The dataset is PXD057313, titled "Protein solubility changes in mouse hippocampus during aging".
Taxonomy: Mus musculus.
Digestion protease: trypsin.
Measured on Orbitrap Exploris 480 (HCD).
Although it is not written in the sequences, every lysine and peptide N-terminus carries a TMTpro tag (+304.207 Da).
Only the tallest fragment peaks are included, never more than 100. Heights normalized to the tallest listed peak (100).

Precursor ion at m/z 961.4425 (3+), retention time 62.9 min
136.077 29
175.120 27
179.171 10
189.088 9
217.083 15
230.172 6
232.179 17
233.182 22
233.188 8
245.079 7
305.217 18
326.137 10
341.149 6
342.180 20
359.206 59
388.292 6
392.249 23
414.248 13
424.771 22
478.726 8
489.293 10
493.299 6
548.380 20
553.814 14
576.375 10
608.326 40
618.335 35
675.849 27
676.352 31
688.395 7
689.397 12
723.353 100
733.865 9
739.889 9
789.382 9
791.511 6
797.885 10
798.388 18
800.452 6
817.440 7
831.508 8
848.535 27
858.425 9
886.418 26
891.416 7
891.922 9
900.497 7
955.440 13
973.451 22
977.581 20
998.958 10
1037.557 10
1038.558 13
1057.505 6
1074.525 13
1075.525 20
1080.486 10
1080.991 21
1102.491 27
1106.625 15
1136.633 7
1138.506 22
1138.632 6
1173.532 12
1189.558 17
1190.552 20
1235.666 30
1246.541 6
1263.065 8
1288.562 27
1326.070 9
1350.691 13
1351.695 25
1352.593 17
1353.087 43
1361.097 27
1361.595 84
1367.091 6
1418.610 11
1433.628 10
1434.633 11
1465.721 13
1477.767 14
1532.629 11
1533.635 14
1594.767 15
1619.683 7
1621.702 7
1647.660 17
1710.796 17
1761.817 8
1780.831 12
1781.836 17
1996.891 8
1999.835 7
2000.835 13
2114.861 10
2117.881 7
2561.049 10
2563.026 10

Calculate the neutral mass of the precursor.
From (m/z − 1.00728) × 3 we get 2881.306 Da.

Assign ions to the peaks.
  175.120 y1 +R
  359.206 y3 +PS
  791.511 y4 +K
  848.535 y5 +G
  424.771 y5²⁺
  977.581 y6 +E
  489.293 y6²⁺
  1106.625 y7 +E
  553.814 y7²⁺
  1235.666 y8 +E
  618.335 y8²⁺
  1350.691 y9 +D
  675.849 y9²⁺
  1465.721 y10 +D
  1594.767 y11 +E
  797.885 y11²⁺
  1780.831 y13 +AD
  955.440 y14²⁺ +E
  1996.891 y15 +S
  998.958 y15²⁺
  1080.486 y16²⁺ +Y
  392.249 b1 +S
  493.299 b2 +T
  608.326 b3 +D
  723.353 b4 +D
  886.418 b5 +Y
  973.451 b6 +S
  1102.491 b7 +E
  1173.532 b8 +A
  1288.562 b9 +D
  1532.629 b11 +ED
  1647.660 b12 +D
  342.180 y3-NH3
  831.508 y5-NH3
  858.425 a5
  189.088 int TD-CO
  217.083 int TD
  245.079 int DE
  136.077 Y immonium
  305.217 whole tag
  676.352 y9²⁺ M+1
  798.388 y11²⁺ M+1
  1080.991 y16²⁺ M+1
  1533.635 b11 M+1
  1781.836 y13 M+1

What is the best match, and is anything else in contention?
1. STDDYSEADEDDEEEGKPSR (99%)

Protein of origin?
Remodeling and spacing factor 1 (Rsf1, E9PWW9), residues 1281 to 1300.

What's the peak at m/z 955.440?
The annotation at m/z 955.440 is y14²⁺, which stands for the last 14 residues (EADEDDEEEGKPSR), charge 2+.